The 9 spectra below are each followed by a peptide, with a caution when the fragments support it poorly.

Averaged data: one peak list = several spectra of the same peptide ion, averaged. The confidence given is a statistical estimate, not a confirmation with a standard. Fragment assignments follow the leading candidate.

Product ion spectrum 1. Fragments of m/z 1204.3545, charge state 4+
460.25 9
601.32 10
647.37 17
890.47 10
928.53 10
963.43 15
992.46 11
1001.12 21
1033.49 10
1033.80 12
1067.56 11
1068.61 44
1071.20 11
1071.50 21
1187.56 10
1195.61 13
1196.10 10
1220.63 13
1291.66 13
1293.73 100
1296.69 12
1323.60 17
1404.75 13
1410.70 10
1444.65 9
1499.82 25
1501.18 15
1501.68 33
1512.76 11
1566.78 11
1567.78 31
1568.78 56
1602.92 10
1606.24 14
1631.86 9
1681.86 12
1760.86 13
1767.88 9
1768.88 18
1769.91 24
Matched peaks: 1068.61 [y11], 1293.73 [y13], 647.37 [y13++], 1602.92 [y16], 1499.82 [y29++], 992.46 [b8], 1444.65 [b12], 1501.68 [b26++], 1033.80 [b27+++], 1071.50 [b28+++]
Match: RGVEWNYSVTDHDWAFSDAHGTLEN(deam)LPLPLVPQPNAATALAALR
ID confidence: tentative
Alternative assignments: none

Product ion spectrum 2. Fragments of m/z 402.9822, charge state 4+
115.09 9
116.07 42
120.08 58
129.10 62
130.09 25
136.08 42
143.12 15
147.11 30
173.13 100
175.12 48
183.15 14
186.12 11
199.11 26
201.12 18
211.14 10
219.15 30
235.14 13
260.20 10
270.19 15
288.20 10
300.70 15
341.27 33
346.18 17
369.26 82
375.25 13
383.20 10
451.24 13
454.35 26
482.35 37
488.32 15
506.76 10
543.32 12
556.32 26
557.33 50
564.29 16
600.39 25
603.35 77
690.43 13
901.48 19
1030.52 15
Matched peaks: 147.11 [y1], 600.39 [y5], 300.70 [y5++], 901.48 [y8], 451.24 [y8++], 1030.52 [y9], 564.29 [y10++], 270.19 [b2], 369.26 [b3], 482.35 [b4], 129.10 [y1-H2O], 130.09 [y1-NH3], 506.76 [y9-H2O++], 690.43 [b6-H2O], 341.27 [a3], 454.35 [a4], 383.20 [internal-EPR]
Match: RIVLPEGDEPRTVK
ID confidence: confident
Alternative assignments: none
Calculated monoisotopic mass: 1607.8995 Da

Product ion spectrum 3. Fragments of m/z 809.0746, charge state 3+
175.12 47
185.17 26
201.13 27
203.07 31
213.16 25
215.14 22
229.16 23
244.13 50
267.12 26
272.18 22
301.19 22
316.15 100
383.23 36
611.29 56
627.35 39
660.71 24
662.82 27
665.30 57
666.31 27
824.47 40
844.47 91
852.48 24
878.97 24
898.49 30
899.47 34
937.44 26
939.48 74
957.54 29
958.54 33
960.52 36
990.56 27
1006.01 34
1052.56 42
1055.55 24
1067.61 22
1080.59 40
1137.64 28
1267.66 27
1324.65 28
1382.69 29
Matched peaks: 939.48 [y8], 1052.56 [y9], 1267.66 [y11], 1382.69 [y12], 1006.01 [y18++], 1055.55 [y19++], 203.07 [b2], 316.15 [b3]
Match: SDLVNDGKTIN(deam)SQLDYSLNSLK
ID confidence: leaning
Alternative assignments: SDLVN(deam)DGKTINSQLDYSLNSLK (doubtful)

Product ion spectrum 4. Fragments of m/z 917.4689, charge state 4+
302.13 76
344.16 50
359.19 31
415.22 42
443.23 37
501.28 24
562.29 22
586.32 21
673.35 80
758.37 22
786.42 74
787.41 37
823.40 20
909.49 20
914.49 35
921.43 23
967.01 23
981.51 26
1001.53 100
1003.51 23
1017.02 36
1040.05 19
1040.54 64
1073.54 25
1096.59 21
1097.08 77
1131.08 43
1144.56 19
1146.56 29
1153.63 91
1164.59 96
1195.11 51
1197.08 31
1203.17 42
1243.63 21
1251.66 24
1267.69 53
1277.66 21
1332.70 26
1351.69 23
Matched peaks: 359.19 [y3], 586.32 [y5], 673.35 [y6], 914.49 [y8], 1001.53 [y9], 1164.59 [y10], 1277.66 [y11], 302.13 [b3], 415.22 [b4], 562.29 [b5], 823.40 [b7], 1351.69 [b12], 981.51 [b18++], 1017.02 [b19++], 1131.08 [b21++], 1243.63 [b23-NH3++], 443.23 [internal-QLSN]
Match: SDVLFNFN(deam)KATLKPEGQAALDQ(deam)LYSQLSNLDPK
ID confidence: leaning
Alternative assignments: SDVLFN(deam)FNKATLKPEGQAALDQ(deam)LYSQLSNLDPK (doubtful)

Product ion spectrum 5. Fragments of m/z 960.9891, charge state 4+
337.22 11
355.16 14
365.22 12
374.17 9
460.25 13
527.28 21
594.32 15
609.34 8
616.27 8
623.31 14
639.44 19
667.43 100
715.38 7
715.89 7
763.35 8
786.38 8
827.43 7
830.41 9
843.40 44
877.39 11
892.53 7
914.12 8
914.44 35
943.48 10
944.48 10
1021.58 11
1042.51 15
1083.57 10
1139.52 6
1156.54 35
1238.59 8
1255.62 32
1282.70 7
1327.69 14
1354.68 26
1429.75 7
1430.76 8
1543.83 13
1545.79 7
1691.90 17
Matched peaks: 460.25 [y4], 623.31 [y5], 786.38 [y6], 843.40 [y7], 914.44 [y8], 1042.51 [y9], 1156.54 [y10], 1255.62 [y11], 1354.68 [y12], 667.43 [b6], 892.53 [b8], 1021.58 [b9], 1282.70 [b11], 1429.75 [b12], 715.38 [b12++], 1139.52 [y10-NH3], 1238.59 [y11-NH3], 639.44 [a6], 355.16 [internal-PQE], 374.17 [internal-PFE], 616.27 [internal-PQEFN], 763.35 [internal-PQEFNF], 715.89 [b12++ M+1], 1430.76 [b12 M+1]
Match: RQLGLVPQEFNFN(deam)PFETVQQIVVNQAGYYGVER
ID confidence: leaning
Alternative assignments: RQLGLVPQEFN(deam)FNPFETVQQIVVNQAGYYGVER (doubtful)

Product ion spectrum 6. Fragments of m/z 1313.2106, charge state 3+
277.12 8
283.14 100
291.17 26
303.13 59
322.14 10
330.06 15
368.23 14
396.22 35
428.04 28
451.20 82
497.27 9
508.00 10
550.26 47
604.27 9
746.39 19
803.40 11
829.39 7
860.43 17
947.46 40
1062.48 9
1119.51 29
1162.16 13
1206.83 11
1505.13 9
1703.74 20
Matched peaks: 291.17 [y3], 451.20 [y4], 550.26 [y5], 746.39 [y7], 803.40 [y8], 860.43 [y9], 947.46 [y10], 1062.48 [y11], 1119.51 [y12], 322.14 [b3], 604.27 [b6], 283.14 [internal-PGQ], 303.13 [internal-TSN], 396.22 [internal-PGQI], 497.27 [internal-PGQIT]
Match: SAYPGQITSNM(ox)FC(cam)AGYLEGGKDS(ph)C(cam)QGDSGGPVVC(cam)SGK
ID confidence: tentative
Alternative assignments: SAYPGQITS(ph)NM(ox)FC(cam)AGYLEGGKDSC(cam)QGDSGGPVVC(cam)SGK (doubtful); SAYPGQIT(ph)SNM(ox)FC(cam)AGYLEGGKDSC(cam)QGDSGGPVVC(cam)SGK (doubtful)

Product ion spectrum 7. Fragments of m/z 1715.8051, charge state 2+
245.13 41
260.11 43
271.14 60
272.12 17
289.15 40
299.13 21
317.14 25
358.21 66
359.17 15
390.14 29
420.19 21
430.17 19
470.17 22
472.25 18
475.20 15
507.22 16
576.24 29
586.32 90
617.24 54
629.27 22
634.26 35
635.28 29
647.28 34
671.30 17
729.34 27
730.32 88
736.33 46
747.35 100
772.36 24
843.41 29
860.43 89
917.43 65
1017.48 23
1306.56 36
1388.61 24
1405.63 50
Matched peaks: 289.15 [y3], 420.19 [y4], 507.22 [y5], 635.28 [y6], 736.33 [y7], 390.14 [b4], 634.26 [b6], 747.35 [b7], 860.43 [b8], 1306.56 [b12], 1405.63 [b13], 271.14 [y3-H2O], 272.12 [y3-NH3], 470.17 [b5-NH3], 617.24 [b6-NH3], 729.34 [b7-H2O], 730.32 [b7-NH3], 843.41 [b8-NH3], 1388.61 [b13-NH3], 245.13 [internal-PF], 260.11 [internal-MQ], 299.13 [internal-TQS-H2O], 317.14 [internal-TQS], 358.21 [internal-PFL], 359.17 [internal-NPF], 472.25 [internal-NPFL], 475.20 [internal-QSMQ], 586.32 [internal-PFLLD]
Match: SGMNPFLLDSEDVFIDLLTDSGTGAVTQSMQAA
ID confidence: fairly confident
Alternative assignments: none
Calculated monoisotopic mass: 3429.5956 Da

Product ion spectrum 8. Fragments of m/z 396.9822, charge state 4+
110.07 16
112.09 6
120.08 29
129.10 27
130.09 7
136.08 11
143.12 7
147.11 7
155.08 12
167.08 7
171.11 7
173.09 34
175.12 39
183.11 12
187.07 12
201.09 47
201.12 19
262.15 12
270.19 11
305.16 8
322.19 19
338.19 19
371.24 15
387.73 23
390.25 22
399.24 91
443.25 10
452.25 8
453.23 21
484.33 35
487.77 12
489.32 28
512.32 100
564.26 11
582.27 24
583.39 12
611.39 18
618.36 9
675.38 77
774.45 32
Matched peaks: 175.12 [y1], 262.15 [y2], 390.25 [y3], 489.32 [y4], 618.36 [y5], 675.38 [y6], 338.19 [y6++], 774.45 [y7], 387.73 [y7++], 452.25 [y8++], 487.77 [y9++], 270.19 [b2], 399.24 [b3], 512.32 [b4], 611.39 [b5], 443.25 [y8-H2O++], 371.24 [a3], 484.33 [a4], 583.39 [a5], 143.12 [internal-VA-CO], 171.11 [internal-VA], 173.09 [internal-AE-CO], 187.07 [internal-GE], 201.09 [internal-AE], 112.09 [R-NH3 immonium]
Match: RLELVAEVGEVKSR
ID confidence: confident
Alternative assignments: none
Calculated monoisotopic mass: 1583.8995 Da

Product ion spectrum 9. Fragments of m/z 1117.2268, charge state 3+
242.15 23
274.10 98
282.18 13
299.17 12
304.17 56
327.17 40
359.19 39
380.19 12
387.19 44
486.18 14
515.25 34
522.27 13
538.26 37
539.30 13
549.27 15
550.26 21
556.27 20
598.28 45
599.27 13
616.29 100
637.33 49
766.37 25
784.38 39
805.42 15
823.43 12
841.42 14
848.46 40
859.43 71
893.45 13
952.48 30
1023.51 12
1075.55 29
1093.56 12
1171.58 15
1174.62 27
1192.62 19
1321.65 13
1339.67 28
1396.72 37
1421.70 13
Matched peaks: 304.17 [y2], 549.27 [y5], 859.43 [y8], 1396.72 [y13], 274.10 [b3], 387.19 [b4], 515.25 [b5], 616.29 [b6], 784.38 [b8], 952.48 [b10], 1023.51 [b11], 841.42 [y8-H2O], 598.28 [b6-H2O], 766.37 [b8-H2O], 1421.70 [b15-NH3], 359.19 [a4], 242.15 [internal-IQ], 282.18 [internal-PAI], 327.17 [internal-QTP], 522.27 [internal-PAPAAN], 556.27 [internal-PNVSGT]
Match: SADIQTPAPAANTSISATQQPAIQQPNVSGTVW
ID confidence: fairly confident
Alternative assignments: none
Calculated monoisotopic mass: 3348.6586 Da

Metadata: The sample under study is from Escherichia coli. Spectra were acquired by HCD fragmentation.